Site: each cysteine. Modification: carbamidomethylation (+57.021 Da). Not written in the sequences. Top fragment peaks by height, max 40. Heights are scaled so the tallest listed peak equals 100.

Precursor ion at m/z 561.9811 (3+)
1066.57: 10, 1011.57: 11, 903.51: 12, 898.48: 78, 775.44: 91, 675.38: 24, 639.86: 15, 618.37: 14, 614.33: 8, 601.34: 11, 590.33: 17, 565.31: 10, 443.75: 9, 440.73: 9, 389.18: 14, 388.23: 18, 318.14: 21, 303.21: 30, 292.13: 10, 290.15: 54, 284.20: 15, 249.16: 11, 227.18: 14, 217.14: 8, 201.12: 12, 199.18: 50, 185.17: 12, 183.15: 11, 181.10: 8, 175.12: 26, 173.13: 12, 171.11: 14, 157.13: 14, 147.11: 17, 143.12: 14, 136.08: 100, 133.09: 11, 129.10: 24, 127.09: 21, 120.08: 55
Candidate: [Carbamyl]-KYAVLYQPLFDKR
Estimated confidence: 99%
Modified residues: carbamylation on the N-terminus
Chemical formula: C80H122N20O20
Calculated mass: 1682.9144 Da
Mass error: +4.2 ppm
Bonds covered: 9 of 12
Species: Homo sapiens
Measured neutral mass: 1682.921 Da
Order not shown by the fragments: K1-Y2, P8-L9, F10-D11
Annotated peaks: 136.08 -> immonium Y, 775.44 -> y6, 120.08 -> immonium F, 303.21 -> y2, 175.12 -> y1, 675.38 -> y11++, 318.14 -> b2-NH3, 388.23 -> y6++, 590.33 -> y9++, 639.86 -> y10++, 284.20 -> int(AVL), 171.11 -> int(AV), 618.37 -> b5, 389.18 -> b3-NH3, 143.12 -> int(AV-CO), 903.51 -> y7, 601.34 -> b5-NH3, 292.13 -> int(YQ), 565.31 -> y4, 1066.57 -> y8, 443.75 -> y7-NH3++

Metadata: Sample source (organism): Homo sapiens. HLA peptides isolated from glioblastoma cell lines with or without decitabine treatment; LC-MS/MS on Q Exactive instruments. Sample details: material: glioblastoma cell line cells. Fragmentation was done with HCD.